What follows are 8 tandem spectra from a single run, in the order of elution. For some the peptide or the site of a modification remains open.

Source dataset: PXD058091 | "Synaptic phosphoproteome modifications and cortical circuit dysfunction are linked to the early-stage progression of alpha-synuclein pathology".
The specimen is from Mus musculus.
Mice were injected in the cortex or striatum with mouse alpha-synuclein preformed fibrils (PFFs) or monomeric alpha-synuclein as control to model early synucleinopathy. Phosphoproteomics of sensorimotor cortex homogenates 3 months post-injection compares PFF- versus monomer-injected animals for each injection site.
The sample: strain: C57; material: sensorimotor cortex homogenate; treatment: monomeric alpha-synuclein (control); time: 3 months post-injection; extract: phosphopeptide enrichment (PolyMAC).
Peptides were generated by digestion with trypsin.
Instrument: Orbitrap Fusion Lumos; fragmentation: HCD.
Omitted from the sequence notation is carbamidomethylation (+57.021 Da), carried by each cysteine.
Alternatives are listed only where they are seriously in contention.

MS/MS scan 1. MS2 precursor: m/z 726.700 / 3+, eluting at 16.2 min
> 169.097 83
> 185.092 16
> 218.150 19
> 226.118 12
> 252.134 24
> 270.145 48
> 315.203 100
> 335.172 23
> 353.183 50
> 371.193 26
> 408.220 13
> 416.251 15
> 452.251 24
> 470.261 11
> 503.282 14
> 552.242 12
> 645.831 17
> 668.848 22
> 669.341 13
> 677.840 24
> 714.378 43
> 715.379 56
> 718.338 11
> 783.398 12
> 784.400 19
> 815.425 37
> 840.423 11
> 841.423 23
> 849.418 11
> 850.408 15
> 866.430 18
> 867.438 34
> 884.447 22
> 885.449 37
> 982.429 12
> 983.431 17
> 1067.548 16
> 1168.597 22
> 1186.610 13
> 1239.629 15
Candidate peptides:
1. GKSASSPKPDT(ph)KVPQATAEAK (prob. 35%)
2. GKSASS(ph)PKPDTKVPQATAEAK (prob. 15%)
3. GKSAS(ph)SPKPDTKVPQATAEAK (prob. 5%)
4. other (prob. 45%)
Fragment assignments, taking the likeliest candidate: b2-17 at 169.10 | y2 at 218.15 | y8^2+ at 408.22 | y13^2+ at 718.34 | y8 at 815.43

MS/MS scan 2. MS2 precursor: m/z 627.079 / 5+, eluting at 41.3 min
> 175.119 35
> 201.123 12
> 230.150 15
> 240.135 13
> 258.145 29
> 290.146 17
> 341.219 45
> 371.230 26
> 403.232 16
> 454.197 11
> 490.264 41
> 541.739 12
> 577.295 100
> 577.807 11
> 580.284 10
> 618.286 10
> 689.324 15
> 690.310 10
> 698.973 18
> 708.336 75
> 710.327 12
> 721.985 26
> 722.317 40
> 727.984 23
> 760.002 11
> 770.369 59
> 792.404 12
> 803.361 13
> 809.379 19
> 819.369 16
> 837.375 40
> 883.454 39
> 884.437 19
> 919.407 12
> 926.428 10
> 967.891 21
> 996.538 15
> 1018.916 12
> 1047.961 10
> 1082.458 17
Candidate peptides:
1. KTPEGRAS(ph)PALGSGHHDGSGDSLEMSSLDR (prob. 50%)
2. KTPEGRASPALGSGHHDGS(ph)GDSLEMSSLDR (prob. 20%)
3. KTPEGRASPALGSGHHDGSGDS(ph)LEMSSLDR (prob. 10%)
4. KTPEGRASPALGS(ph)GHHDGSGDSLEMSSLDR (prob. 5%)
5. other (prob. 15%)
Fragment assignments, taking the likeliest candidate: y1 at 175.12 | internal-SL at 201.12 | b2 at 230.15 | y2 at 290.15 | y3 at 403.23 | y4 at 490.26 | y5 at 577.30 | b21^3+ at 698.97 | y6 at 708.34 | b22^3+ at 727.98 | y7-18 at 819.37 | y7 at 837.38 | b21^2+ at 1047.96 | b22-18^2+ at 1082.46
Likely co-fragmented peptide: SGIIIGAEGDPPK (2+), giving b3 at 258.15 | y3 at 341.22 | b4 at 371.23 | y8 at 770.37 | y9 at 883.45 | y10 at 996.54

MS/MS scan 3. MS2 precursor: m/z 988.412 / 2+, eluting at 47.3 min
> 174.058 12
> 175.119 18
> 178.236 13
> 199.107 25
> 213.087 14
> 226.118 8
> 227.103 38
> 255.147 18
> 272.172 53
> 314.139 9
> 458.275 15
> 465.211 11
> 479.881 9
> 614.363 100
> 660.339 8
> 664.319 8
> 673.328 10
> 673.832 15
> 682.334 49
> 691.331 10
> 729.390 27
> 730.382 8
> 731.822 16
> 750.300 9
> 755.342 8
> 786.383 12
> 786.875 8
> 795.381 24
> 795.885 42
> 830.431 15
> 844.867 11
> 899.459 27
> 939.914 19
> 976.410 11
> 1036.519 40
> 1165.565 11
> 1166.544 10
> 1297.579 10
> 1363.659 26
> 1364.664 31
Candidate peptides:
1. (ac)-MDPEPTEHS(ph)TDGVSVPR (prob. 95%)
Backbone bonds with an ion: 7 of 16 | Organism: Mus musculus
Fragment assignments: b1 at 174.06 | y1 at 175.12 | internal-PT at 199.11 | internal-DP at 213.09 | internal-PE at 227.10 | y2-17 at 255.15 | y2 at 272.17 | y4 at 458.28 | internal-PTEH at 465.21 | y6 at 614.36 | y13-98^2+ at 682.33 | y7 at 729.39 | y15-98^2+ at 795.38 | y15-98^2+ iso1 at 795.89 | y8 at 830.43 | y9-98 at 899.46 | y10-98 at 1036.52 | y11-98 at 1165.57 | y13-98 at 1363.66 | y13-98 iso1 at 1364.66

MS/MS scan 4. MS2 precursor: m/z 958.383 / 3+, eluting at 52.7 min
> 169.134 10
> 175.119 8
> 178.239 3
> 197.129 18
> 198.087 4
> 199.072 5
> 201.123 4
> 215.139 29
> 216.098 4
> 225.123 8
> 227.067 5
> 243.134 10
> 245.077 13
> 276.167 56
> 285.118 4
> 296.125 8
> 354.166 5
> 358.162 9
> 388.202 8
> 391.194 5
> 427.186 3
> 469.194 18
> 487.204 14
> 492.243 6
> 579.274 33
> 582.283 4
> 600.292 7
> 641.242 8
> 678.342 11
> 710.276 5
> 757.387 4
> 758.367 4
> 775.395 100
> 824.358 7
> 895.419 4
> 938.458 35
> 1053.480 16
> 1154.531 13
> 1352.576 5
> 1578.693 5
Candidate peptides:
1. EIEDLSQSQS(ph)PES(ph)ETDYPVSTDTR (prob. 55%)
2. EIEDLSQS(ph)QSPES(ph)ETDYPVSTDTR (prob. 15%)
3. EIEDLSQS(ph)QS(ph)PESETDYPVSTDTR (prob. 10%)
4. EIEDLS(ph)QSQSPES(ph)ETDYPVSTDTR (prob. 10%)
Organism: Mus musculus
Fragment assignments, taking the likeliest candidate: internal-PV-28 at 169.13 | y1 at 175.12 | internal-PV at 197.13 | internal-SQ-18 at 198.09 | internal-LS at 201.12 | a2 at 215.14 | internal-SQ at 216.10 | b2-18 at 225.12 | internal-ED-18 at 227.07 | b2 at 243.13 | internal-ED at 245.08 | y2 at 276.17 | b3-18 at 354.17 | internal-IED at 358.16 | y7^2+ at 388.20 | y3 at 391.19 | b4-18 at 469.19 | b4 at 487.20 | y4 at 492.24 | y5 at 579.27 | b5-18 at 582.28 | b5 at 600.29 | y6 at 678.34 | y7-18 at 757.39 | y7-17 at 758.37 | y7 at 775.40 | y8 at 938.46 | y9 at 1053.48 | y10 at 1154.53 | y14-98 at 1578.69

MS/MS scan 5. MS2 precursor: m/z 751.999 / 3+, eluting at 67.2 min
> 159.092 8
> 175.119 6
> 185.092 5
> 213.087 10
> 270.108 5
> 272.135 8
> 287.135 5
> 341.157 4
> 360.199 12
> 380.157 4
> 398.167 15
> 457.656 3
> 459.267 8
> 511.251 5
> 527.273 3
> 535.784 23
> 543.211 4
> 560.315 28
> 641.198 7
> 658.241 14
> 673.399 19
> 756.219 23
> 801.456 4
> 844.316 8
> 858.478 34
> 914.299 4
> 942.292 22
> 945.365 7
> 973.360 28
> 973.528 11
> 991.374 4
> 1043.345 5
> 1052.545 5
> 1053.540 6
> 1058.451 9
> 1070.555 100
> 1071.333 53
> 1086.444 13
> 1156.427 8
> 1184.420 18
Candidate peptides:
1. RDS(ph)SDDWEIPDGQITVGQR (prob. 80%)
2. RDSS(ph)DDWEIPDGQITVGQR (prob. 15%)
Organism: Mus musculus
Fragment assignments, taking the likeliest candidate: Imm-W at 159.09 | y1 at 175.12 | internal-PD-28 at 185.09 | internal-PD at 213.09 | internal-PDG at 270.11 | b2 at 272.14 | b3-98 at 341.16 | y3 at 360.20 | internal-PDGQ at 398.17 | y4 at 459.27 | internal-PDGQI at 511.25 | y10-17^2+ at 527.27 | y10^2+ at 535.78 | b5-98 at 543.21 | y5 at 560.32 | b5 at 641.20 | b6-98 at 658.24 | y6 at 673.40 | b6 at 756.22 | y7 at 801.46 | b7-98 at 844.32 | y8 at 858.48 | a7 at 914.30 | b7 at 942.29 | b8-98 at 973.36 | a8 at 1043.35 | y10-18 at 1052.55 | y10-17 at 1053.54 | y10 at 1070.56 | b8 at 1071.33 | b9-98 at 1086.44 | a9 at 1156.43 | b9 at 1184.42

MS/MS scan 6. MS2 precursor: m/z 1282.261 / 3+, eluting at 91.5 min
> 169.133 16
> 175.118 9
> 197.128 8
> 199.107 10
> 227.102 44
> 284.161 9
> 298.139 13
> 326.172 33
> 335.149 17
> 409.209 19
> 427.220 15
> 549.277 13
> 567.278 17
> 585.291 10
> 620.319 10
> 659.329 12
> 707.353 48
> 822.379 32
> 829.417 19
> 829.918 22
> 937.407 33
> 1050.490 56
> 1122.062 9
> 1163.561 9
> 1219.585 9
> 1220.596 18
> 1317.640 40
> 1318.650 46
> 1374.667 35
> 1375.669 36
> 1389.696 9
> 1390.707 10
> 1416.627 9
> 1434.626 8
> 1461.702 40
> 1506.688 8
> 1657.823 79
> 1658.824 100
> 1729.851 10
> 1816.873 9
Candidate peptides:
1. LAS(ph)PSGSTSSGLEVVAPEVT(ph)SAPVSGPGILDDSATICR (prob. 10%)
2. LAS(ph)PSGSTSSGLEVVAPEVTS(ph)APVSGPGILDDSATICR (prob. 10%)
3. LAS(ph)PSGSTSS(ph)GLEVVAPEVTSAPVSGPGILDDSATICR (prob. 5%)
4. LAS(ph)PS(ph)GSTSSGLEVVAPEVTSAPVSGPGILDDSATICR (prob. 5%)
5. other (prob. 70%)
Fragment assignments, taking the likeliest candidate: internal-PV-28 at 169.13 | y1 at 175.12 | internal-PV at 197.13 | internal-PE-28 at 199.11 | internal-PE at 227.10 | internal-PVS at 284.16 | internal-APE at 298.14 | internal-PEV at 326.17 | y2 at 335.15 | y4 at 549.28 | y5 at 620.32 | y12^2+ at 659.33 | y6 at 707.35 | y7 at 822.38 | y16^2+ at 829.42 | y16^2+ iso1 at 829.92 | y8 at 937.41 | y9 at 1050.49 | y11 at 1220.60 | y12 at 1317.64 | y12 iso1 at 1318.65 | y13 at 1374.67 | y13 iso1 at 1375.67 | y14 at 1461.70 | y16 at 1657.82 | y16 iso1 at 1658.82

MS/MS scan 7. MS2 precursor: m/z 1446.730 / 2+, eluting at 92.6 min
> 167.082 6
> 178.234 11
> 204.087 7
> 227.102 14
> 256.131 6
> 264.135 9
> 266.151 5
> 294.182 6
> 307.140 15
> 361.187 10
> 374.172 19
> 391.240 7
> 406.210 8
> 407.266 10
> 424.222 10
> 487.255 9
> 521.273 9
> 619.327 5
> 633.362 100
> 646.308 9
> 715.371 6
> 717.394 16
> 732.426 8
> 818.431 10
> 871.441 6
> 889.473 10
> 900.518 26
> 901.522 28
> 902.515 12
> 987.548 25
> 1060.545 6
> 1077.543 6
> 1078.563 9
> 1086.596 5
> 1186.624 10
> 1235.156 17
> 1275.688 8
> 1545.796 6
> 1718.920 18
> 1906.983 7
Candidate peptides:
1. VSAS(ph)PPPVTASTPAQFTSVSPAVPEFLK (prob. 55%)
2. VSASPPPVTAST(ph)PAQFTSVSPAVPEFLK (prob. 10%)
3. VSASPPPVTASTPAQFTS(ph)VSPAVPEFLK (prob. 10%)
4. VS(ph)ASPPPVTASTPAQFTSVSPAVPEFLK (prob. 5%)
5. other (prob. 20%)
Fragment assignments, taking the likeliest candidate: internal-PE at 227.10 | internal-SPA at 256.13 | internal-PPV at 294.18 | internal-PEF at 374.17 | y3 at 407.27 | b5-98 at 424.22 | internal-PEFL at 487.26 | b6-98 at 521.27 | y5 at 633.36 | b8-98 at 717.39 | y6 at 732.43 | b9-98 at 818.43 | b10-98 at 889.47 | y8 at 900.52 | y8 iso1 at 901.52 | y9 at 987.55 | b12-98 at 1077.54

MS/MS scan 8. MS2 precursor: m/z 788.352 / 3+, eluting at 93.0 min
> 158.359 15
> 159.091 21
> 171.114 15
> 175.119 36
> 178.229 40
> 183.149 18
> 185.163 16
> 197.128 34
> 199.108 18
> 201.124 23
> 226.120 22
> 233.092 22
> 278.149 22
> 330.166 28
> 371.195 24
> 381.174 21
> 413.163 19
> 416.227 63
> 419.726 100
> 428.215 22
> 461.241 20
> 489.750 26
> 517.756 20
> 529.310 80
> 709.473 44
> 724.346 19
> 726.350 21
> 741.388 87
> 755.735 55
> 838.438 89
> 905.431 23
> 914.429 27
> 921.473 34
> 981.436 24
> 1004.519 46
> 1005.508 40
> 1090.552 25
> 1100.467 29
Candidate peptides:
1. GLDVLGGEPQEMS(ph)TFHPESPR (prob. 25%)
2. GLDVLGGEPQEMSTFHPES(ph)PR (prob. 15%)
3. GLDVLGGEPQEMST(ph)FHPESPR (prob. 15%)
4. other (prob. 45%)
Fragment assignments, taking the likeliest candidate: b2 at 171.11 | y1 at 175.12 | b8 at 741.39 | b9 at 838.44